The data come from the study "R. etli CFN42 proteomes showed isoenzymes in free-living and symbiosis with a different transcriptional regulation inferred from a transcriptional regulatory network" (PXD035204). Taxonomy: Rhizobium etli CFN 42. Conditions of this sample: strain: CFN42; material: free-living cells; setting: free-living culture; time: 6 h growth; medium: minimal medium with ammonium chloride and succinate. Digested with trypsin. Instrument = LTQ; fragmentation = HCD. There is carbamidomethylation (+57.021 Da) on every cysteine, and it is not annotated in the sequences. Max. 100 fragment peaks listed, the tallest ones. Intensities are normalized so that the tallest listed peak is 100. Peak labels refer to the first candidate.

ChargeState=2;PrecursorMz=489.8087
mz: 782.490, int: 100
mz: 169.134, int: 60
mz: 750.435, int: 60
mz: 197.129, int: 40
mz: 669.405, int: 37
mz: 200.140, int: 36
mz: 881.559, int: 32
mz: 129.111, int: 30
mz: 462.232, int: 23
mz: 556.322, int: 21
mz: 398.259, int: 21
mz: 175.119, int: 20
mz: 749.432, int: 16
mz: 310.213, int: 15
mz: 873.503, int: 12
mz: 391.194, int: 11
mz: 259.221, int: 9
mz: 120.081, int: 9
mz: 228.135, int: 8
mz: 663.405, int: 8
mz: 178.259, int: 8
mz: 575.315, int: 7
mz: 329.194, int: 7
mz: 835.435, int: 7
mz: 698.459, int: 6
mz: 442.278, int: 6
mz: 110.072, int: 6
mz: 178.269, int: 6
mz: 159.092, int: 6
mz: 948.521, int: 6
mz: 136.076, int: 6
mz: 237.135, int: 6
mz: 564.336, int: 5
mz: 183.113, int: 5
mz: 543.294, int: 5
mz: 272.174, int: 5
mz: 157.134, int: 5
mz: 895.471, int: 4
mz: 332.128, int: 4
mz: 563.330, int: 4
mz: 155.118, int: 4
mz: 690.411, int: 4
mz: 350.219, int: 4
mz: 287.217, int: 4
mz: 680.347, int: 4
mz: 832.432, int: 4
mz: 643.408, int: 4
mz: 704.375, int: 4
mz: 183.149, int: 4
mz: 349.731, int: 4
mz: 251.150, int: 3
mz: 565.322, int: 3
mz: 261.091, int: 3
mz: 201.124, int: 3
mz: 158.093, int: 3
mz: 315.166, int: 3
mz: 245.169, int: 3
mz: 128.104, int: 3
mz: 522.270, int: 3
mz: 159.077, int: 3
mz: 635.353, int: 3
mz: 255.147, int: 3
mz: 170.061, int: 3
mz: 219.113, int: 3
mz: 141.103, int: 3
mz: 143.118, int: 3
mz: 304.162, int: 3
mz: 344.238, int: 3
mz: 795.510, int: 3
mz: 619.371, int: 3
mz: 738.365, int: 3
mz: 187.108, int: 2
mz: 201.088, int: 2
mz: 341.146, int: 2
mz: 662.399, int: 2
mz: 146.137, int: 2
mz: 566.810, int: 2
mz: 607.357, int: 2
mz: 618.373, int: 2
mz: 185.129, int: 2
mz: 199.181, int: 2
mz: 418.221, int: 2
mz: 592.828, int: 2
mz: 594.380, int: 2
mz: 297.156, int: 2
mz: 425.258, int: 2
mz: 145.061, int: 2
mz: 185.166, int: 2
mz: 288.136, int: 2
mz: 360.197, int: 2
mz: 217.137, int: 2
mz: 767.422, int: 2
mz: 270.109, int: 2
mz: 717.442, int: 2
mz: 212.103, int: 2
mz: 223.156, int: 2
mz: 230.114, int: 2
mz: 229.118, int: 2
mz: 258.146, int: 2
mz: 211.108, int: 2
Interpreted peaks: 175.119 (y1) | 272.174 (y2) | 329.194 (y3) | 442.278 (y4) | 556.322 (y5) | 669.405 (y6) | 782.490 (y7) | 881.559 (y8) | 197.129 (b2) | 310.213 (b3) | 158.093 (y1-NH3) | 255.147 (y2-NH3) | 169.134 (a2) | 200.140 (internal LN-CO) | 228.135 (internal LN)
Match: PVLLNLGPR
Certainty: 0.99
Could also be: -
Modifications: none
Error: +0.7 ppm
Matched intensity: 47%
Backbone bonds with an ion: 8 of 8
Protein match: Probable oxygenase (Tetracycline 6-hydroxylase) protein (RHE_CH02023, Q2K8M9)
Location: 421-429
Species: Rhizobium etli